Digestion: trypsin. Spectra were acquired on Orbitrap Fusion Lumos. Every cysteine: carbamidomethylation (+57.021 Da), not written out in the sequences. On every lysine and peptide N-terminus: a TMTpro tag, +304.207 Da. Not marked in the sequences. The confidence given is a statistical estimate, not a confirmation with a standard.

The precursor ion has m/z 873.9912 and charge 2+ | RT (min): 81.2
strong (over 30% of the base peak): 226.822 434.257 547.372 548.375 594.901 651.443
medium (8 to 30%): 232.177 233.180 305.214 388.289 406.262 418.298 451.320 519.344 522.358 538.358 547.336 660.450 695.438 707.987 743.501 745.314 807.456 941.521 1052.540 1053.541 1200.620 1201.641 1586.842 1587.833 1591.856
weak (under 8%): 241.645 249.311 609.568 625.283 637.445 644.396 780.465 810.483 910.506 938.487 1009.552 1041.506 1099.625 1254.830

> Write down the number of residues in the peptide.
Its length is 9 residues.

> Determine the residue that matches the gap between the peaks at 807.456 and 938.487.
The match is methionine (M): gap 131.031, residue mass 131.040.

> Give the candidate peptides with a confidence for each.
{"ELPYMNFPK": "firm"}

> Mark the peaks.
548.375 y2, 434.257 b1, 451.320 y1, 547.336 b2, 1200.620 y7, 1053.541 b6 isotope, 305.214 intact tag, 406.262 a1, 1052.540 b6, 807.456 b4, 519.344 a2, 695.438 y3, 910.506 a5, 938.487 b5, 644.396 b3

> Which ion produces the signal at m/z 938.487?
Peak m/z 938.487 -> b5: the first 5 residues (ELPYM), charge 1+.

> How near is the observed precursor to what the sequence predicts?
The calculated m/z equals 873.9909; accordingly, the error equals +0.4 ppm.